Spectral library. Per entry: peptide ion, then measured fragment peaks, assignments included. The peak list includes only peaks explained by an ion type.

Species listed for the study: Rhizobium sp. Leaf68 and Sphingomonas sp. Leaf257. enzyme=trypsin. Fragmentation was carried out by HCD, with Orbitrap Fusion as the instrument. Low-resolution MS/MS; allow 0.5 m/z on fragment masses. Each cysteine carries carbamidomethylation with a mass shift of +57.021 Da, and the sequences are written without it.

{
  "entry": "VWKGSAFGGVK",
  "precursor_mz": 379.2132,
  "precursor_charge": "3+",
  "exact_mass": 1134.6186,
  "x": [120.14, 129.13, 147.07, 159.07, 246.23, 258.17, 303.23, 333.21, 360.25, 361.23, 425.84, 507.28, 558.31, 578.40, 665.37, 704.42, 722.40, 723.41, 850.50],
  "rel": [100, 75, 38, 54, 8, 13, 14, 10, 52, 11, 13, 22, 7, 7, 8, 9, 66, 19, 8],
  "ann": ["imm F", "y1-H2O", "y1", "imm W", "y2", "a2", "y3", "y7^2", "y4", "y4+i", "y9^2", "y5", "b5", "y6", "y7", "y8-H2O", "y8", "y8+i", "y9"]
}
Probability: 0.99